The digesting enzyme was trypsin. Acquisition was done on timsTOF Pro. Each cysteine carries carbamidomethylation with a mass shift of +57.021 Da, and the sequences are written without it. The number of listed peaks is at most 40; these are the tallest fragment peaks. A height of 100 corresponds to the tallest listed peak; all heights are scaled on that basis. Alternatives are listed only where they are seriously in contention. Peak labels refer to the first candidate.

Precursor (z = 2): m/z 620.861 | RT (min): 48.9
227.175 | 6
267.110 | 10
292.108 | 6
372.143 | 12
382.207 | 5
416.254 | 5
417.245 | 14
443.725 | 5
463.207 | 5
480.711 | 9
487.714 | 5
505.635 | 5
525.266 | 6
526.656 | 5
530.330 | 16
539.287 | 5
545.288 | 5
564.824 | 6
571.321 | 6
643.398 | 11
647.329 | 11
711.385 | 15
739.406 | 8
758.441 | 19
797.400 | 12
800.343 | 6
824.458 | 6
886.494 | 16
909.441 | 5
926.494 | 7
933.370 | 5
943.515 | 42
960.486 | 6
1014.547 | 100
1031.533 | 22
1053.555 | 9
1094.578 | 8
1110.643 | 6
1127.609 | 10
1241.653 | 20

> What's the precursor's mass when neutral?
Evaluating 2 × (m/z − 1.00728) gives 1239.707 Da.

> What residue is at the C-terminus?
K = lysine.

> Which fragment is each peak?
417.25 (y4); 530.33 (y5 +I); 758.44 (y7 +DL); 886.49 (y8 +Q); 943.52 (y9 +G); 1014.55 (y10 +A); 227.18 (b2 +IL); 926.49 (y9-NH3)

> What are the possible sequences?
ILAGQDLIAQAK
Confidence in the match: high